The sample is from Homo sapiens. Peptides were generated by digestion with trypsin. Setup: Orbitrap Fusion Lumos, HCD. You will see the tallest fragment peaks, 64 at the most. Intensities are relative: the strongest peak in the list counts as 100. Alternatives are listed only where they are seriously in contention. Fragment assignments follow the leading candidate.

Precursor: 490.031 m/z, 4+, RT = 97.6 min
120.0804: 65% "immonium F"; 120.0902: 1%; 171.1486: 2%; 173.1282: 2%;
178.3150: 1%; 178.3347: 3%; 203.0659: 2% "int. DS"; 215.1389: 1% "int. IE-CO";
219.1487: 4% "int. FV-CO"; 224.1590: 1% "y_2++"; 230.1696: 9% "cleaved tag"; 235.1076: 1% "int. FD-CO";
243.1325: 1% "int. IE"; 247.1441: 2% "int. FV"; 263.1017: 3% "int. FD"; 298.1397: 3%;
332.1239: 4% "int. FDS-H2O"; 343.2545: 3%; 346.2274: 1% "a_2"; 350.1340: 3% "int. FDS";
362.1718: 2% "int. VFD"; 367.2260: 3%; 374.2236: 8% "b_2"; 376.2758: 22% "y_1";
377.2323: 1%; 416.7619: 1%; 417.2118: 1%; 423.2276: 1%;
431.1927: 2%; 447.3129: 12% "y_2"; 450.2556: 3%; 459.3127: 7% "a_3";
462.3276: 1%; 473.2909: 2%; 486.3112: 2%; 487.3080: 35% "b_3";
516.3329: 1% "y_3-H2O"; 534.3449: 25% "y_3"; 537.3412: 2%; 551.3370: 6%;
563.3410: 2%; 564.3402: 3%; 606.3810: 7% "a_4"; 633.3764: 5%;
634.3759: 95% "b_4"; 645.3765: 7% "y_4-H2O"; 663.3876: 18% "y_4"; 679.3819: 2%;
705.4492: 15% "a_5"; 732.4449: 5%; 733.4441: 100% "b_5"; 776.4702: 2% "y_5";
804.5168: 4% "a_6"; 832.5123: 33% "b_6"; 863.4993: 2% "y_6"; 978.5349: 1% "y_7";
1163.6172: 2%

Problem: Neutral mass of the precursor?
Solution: Using (m/z − 1.00728) × 4, the mass is 1956.095 Da.

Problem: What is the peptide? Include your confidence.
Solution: [TMT6plex]-GSIFVVFDSIESAK[TMT6plex]
Probability correct: 0.99

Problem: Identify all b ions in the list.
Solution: b2, b3, b4, b5 and b6.